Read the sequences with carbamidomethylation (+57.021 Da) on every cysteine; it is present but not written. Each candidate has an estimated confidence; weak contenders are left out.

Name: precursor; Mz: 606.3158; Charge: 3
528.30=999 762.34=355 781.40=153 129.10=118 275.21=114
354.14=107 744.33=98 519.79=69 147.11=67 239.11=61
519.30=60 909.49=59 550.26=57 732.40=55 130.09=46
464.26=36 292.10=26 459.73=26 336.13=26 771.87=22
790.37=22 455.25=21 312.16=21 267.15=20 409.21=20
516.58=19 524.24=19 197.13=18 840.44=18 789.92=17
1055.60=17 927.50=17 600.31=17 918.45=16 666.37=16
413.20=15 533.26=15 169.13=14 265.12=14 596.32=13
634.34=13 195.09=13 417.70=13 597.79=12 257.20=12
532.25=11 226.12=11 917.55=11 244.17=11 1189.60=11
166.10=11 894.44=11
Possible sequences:
1. HTDPVPDPRAVNQDKK | fairly confident
PTMs: none
Chemical formula: C77H125N25O26
Precursor mass error: +1.5 ppm
Intensity explained: 86%
Bond coverage: 7 of 15
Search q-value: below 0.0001
Stretches of unproven order: P4-V5, P6-D7, P8-D14
Annotation:
y1 +K 147.11
y2 +K 275.21
y9 1055.60
y9^2+ 528.30
y11^2+ +PD 634.34
y13^2+ +PV 732.40
y14^2+ +D 789.92
y15^2+ +T 840.44
b2 +HT 239.11
b3 +D 354.14
b5 +PV 550.26
b7 +PD 762.34
b14^2+ 771.87
y1-H2O 129.10
y1-NH3 130.09
y2-H2O 257.20
y9-H2O^2+ 519.30
y14-NH3^2+ 781.40
b3-H2O 336.13
b5-H2O 532.25
b7-H2O 744.33
prec-H2O^3+ 600.31
int PV-CO 169.13
int PV 197.13
int DPV 312.16
int DPVP 409.21
int TDPV 413.20
int PRAVNQ 666.37
y9-H2O^2+ iso1 519.79

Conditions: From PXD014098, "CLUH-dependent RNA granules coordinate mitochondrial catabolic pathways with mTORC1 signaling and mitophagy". The sample derives from Mus musculus. The sample: material: primary hepatocytes; genotype: liver-specific Cluh knockout. Protein digestion was performed with trypsin. Fragmentation by HCD; spectra measured on Q Exactive.